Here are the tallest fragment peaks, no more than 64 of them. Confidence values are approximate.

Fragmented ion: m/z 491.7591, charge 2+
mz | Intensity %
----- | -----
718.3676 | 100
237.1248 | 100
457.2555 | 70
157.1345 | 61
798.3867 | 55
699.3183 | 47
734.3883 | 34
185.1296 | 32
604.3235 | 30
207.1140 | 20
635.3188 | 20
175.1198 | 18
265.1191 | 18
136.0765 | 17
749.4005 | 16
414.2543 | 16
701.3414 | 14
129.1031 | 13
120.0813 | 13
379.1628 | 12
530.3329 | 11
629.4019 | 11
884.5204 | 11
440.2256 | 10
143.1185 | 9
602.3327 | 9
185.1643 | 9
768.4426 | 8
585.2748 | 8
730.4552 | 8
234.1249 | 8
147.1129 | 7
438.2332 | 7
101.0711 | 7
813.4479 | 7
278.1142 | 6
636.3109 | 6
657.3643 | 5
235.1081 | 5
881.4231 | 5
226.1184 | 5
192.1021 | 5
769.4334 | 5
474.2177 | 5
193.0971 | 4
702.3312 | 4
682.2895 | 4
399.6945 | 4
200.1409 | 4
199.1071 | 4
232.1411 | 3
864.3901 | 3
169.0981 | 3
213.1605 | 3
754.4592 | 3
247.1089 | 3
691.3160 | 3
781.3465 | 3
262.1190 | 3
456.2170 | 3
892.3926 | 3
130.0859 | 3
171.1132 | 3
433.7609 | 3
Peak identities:
| m/z | ion |
|---|---|
| 147.1129 | y1 +K |
| 438.2332 | y4 +SGF |
| 585.2748 | y5 +M(+15.99) |
| 699.3183 | y6 +N |
| 798.3867 | y7 +V |
| 399.6945 | y7 2+ |
| 185.1296 | b2 +AL |
| 129.1031 | y1-H2O |
| 130.0859 | y1-NH3 |
| 635.3188 | y6-CH4SO |
| 682.2895 | y6-NH3 |
| 734.3883 | y7-CH4SO |
| 157.1345 | a2 |
| 120.0813 | imm F |
Call: ALVNM(+15.99)SGFK (confidence 99%)
PTMs: oxidation on M5 | Theoretical neutral mass: 981.4954 Da | Bond coverage: 5 of 8 | Protein: 4-hydroxy-tetrahydrodipicolinate synthase (dapA, A0A8S0X6H2)
Another precursor seems to contribute: TYNFPQGR, 2+, precursor 491.74. Ions: y1 175.1198, y2 232.1411, b2 265.1191, b3 379.1628, y4 457.2555, y5 604.3235, y6 718.3676

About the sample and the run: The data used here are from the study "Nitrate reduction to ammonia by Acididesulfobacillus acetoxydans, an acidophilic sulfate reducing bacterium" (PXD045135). The biological material was derived from Acididesulfobacillus acetoxydans. Experimental condition: strain: DSM 29876; material: cells; medium: anoxic basal medium with glycerol and yeast extract; time: mid-exponential phase; treatment: nitrate as electron acceptor (20 mM nitrate). Enzyme: trypsin. The spectra come from Orbitrap Exploris 480, and fragmentation was by HCD.